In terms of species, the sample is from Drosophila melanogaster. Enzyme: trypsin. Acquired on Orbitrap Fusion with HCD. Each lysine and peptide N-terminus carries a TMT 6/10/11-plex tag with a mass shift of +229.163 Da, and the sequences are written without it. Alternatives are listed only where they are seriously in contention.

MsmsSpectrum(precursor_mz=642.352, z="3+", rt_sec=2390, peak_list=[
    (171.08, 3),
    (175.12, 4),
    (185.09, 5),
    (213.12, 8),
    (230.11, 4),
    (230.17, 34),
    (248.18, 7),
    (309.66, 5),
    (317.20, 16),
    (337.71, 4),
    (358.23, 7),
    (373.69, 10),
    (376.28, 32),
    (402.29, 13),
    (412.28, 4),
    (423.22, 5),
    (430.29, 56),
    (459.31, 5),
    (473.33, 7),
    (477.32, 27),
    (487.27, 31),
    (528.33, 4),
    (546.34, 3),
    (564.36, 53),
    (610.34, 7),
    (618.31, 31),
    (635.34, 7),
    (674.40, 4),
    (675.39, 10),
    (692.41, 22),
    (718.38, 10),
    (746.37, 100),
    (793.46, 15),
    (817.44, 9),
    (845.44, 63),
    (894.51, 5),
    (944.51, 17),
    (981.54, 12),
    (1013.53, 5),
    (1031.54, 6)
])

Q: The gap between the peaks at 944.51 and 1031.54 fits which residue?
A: The observed gap, 87.03, agrees with the residue mass of serine (S), 87.03.

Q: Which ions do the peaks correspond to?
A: 746.37 b4 | 845.44 b5 | 564.36 y3 | 230.17 cleaved tag | 376.28 y1 | 487.27 b2 | 618.31 b3 | 477.32 y2 | 692.41 y4 | 944.51 b6 | 793.46 y5 | 981.54 y7 | 675.39 y4-NH3 | 718.38 a4 | 817.44 a5 | 358.23 b1 | 1031.54 b7 | 1013.53 b7-H2O | 894.51 y6 | 459.31 y2-H2O | 230.11 TQ internal | 337.71 y4-H2O^2 | 674.40 y4-H2O | 546.34 y3-H2O

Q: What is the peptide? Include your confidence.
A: {"QEMQVVSTTQSTK": 0.99}